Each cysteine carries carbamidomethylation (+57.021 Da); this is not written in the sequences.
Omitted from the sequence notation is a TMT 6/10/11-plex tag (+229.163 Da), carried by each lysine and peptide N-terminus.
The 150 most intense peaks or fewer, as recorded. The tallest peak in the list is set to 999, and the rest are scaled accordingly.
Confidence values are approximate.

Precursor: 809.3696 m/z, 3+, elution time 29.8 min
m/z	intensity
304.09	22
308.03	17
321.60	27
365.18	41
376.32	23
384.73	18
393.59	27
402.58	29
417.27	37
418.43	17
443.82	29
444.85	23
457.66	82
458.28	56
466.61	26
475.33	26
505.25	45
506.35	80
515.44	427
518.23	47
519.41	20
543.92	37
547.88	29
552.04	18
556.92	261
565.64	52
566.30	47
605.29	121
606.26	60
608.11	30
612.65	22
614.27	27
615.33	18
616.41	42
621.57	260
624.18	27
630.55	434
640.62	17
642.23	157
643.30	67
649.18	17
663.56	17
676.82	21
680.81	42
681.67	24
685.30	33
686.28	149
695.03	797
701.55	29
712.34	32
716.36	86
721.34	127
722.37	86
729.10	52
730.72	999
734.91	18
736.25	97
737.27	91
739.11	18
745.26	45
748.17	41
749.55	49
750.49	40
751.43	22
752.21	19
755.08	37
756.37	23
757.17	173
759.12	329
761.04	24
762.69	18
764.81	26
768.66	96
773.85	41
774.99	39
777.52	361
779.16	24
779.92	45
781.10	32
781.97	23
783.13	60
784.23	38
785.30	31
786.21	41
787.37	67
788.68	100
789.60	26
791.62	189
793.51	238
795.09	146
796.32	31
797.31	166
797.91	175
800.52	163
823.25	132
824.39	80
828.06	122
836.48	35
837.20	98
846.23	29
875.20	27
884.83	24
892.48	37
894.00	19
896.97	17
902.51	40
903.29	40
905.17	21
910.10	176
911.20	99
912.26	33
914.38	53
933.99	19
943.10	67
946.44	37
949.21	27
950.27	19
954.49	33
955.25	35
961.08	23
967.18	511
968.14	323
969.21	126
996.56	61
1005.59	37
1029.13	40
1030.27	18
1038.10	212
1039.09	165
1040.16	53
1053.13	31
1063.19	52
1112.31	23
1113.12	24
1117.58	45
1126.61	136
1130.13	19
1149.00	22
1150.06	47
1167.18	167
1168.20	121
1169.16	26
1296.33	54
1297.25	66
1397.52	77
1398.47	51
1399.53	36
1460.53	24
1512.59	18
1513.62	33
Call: STSHSGQDTEEAGSSMSTLER
ID confidence: almost certain
Modifications: only the fixed ones | Formula: C92[13C]4H157N28[15N]O42S | Calculated monoisotopic mass: 2425.0866 Da | Bond coverage: 14 of 20 | Protein match: Netrin receptor DCC (DCC, P43146) | Protein's organism: Homo sapiens
Interpreted peaks: 605.29 y5 | 736.25 y6 | 823.25 y7 | 910.10 y8 | 967.18 y9 | 1038.10 y10 | 1167.18 y11 | 1296.33 y12 | 757.17 y14^2+ | 642.23 b4 | 729.10 b5 | 786.21 b6 | 457.66 b7^2+ | 1029.13 b8 | 515.44 b8^2+ | 630.55 b10^2+ | 695.03 b11^2+ | 730.72 b12^2+ | 759.12 b13^2+ | 1126.61 b20^2+ | 949.21 y9-H2O | 1112.31 b9-H2O | 721.34 b12-H2O^2+ | 621.57 b10-NH3^2+ or b10-H2O^2+ | 686.28 b11-NH3^2+ or b11-H2O^2+ | 837.20 b15-NH3^2+ or b15-H2O^2+ | 606.26 y5 13C | 643.30 b4 13C | 824.39 y7 13C | 950.27 y9-H2O 13C | 968.14 y9 13C | 1030.27 b8 13C | 1039.09 y10 13C | 1168.20 y11 13C

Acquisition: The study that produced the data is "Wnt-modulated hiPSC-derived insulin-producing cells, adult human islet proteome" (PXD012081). The sample was sourced from Homo sapiens. Sample details: run type: fraction series; material: hiPSC-derived pancreatic endocrine cells and adult pancreatic islets (mixed in TMT pool); extract: basic pH reversed-phase peptide fraction. For digestion, trypsin was used. Mass spectrometer Orbitrap Fusion, fragmentation CID. MS2 resolution: low (0.5 m/z tolerance).